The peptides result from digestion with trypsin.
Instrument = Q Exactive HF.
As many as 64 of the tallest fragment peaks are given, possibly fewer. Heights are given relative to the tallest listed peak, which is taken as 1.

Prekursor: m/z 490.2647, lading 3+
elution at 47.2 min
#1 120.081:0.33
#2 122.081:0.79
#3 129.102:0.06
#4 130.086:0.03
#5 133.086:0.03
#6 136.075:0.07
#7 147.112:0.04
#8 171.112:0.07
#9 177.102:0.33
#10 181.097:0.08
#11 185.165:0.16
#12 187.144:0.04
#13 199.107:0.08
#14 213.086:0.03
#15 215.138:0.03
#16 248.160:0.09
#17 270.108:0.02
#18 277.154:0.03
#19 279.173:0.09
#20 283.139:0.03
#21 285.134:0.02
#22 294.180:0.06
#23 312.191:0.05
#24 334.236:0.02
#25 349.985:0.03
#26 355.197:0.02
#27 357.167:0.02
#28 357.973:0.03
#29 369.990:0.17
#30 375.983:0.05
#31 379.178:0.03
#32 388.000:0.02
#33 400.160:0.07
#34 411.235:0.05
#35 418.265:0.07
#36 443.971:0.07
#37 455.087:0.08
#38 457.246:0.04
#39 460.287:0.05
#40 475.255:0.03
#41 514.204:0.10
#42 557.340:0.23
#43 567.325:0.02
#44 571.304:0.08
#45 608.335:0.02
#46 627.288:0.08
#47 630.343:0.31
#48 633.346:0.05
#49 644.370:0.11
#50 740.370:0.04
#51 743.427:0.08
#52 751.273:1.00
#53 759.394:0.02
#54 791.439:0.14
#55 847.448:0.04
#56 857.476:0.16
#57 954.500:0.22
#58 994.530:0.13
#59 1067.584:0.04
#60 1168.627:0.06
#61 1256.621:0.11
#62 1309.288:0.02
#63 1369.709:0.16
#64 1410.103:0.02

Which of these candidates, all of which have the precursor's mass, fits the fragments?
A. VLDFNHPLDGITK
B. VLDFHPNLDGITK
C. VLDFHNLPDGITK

VLDFHNLPDGITK, listed as C.

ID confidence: high, 99%
Fragment ions: imm. F at 120.08; y1-H2O at 129.10; y1-NH3 at 130.09; y1 at 147.11; a2 at 185.17; y2 at 248.16; PDG internal at 270.11; DFH internal at 400.16; y4 at 418.27; b4-H2O at 457.25; b4 at 475.26; DFHN internal at 514.20; y10²⁺ at 571.30; y6 at 630.34; y7 at 743.43; y8 at 857.48; y9 at 994.53; y11 at 1256.62; y12 at 1369.71
Probable second peptide in the scan: GFPTIYFSPANKK/3 at m/z 490.60, with y4 at 460.29; y5 at 557.34; y6 at 644.37; y7 at 791.44; y8 at 954.50; y9 at 1067.58; y10 at 1168.63